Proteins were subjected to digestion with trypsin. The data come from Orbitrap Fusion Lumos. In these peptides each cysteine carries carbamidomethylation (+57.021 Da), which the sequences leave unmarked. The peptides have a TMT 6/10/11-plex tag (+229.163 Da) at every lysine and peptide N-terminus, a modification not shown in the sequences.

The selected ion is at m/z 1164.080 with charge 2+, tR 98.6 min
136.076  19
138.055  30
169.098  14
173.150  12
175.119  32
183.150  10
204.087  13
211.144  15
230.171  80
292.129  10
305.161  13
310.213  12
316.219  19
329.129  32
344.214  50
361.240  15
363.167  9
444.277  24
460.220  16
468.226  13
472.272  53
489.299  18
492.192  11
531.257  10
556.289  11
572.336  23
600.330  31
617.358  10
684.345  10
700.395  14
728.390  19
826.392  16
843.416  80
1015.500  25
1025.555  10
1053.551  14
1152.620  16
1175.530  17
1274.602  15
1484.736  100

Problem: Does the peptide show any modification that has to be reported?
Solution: No reportable modification.

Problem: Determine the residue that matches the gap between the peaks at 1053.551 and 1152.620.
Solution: The distance between the peaks is 99.069, which fits the residue mass of valine (V), 99.068.

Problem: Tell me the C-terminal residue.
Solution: Arginine (R).

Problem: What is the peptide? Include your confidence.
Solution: NQQQDPLVCPAYQAYFR
Estimated confidence: secure, 99%
Close rivals: -

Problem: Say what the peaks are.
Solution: 175.119 y1, 556.289 y4, 684.345 y5, 1015.500 y8, 1175.530 y9, 1274.602 y10, 1484.736 y12, 344.214 b1, 472.272 b2, 600.330 b3, 728.390 b4, 843.416 b5, 1053.551 b7, 1152.620 b8, 305.161 y2-NH3, 468.226 y3-NH3, 826.392 b5-NH3, 316.219 a1, 444.277 a2, 572.336 a3, 700.395 a4, 1025.555 a7, 169.098 PA internal, 183.150 PL-CO internal, 211.144 PL internal, 292.129 YQ internal, 310.213 PLV internal, 329.129 CPA internal, 363.167 AYQ internal, 460.220 PAYQ internal, 492.192 CPAY internal, 531.257 PAYQA internal, 136.076 Y immonium, 230.171 whole tag

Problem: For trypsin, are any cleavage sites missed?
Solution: There are none.